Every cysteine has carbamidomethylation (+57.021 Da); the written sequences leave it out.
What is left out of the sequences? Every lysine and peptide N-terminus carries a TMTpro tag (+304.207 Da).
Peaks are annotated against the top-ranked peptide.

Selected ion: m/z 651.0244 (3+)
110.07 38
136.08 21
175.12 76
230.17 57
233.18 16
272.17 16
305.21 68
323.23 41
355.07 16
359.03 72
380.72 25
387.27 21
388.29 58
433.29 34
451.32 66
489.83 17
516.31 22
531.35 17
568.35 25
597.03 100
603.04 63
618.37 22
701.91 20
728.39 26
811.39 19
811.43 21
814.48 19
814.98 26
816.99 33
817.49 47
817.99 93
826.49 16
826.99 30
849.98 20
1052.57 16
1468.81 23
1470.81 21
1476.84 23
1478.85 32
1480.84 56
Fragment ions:
y1 +R: 175.12
y3 +LV: 387.27
y4 +E: 516.31
b2++ +KQ: 433.29
b3++ +I: 489.83
y6-CH4SO: 728.39
b4-H3PO4++: 531.35
precursor-H3PO4+++: 618.37
whole tag: 305.21
First choice: KQIT(ph)M(ox)EELVR (probable)
Mods: phosphorylation on T4 and oxidation on M5; Precursor mass error: +0.4 ppm; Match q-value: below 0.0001; Organism: Homo sapiens; Observed mass: 1950.051 Da; Order taken from the database: K1-Q2, T4-E6, L8-V9

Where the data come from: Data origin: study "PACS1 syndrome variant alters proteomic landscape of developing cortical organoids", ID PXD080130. Organism: Homo sapiens. Conditions of this sample: material: cortical organoids. Digested with trypsin. Setup: Orbitrap Fusion Lumos, HCD.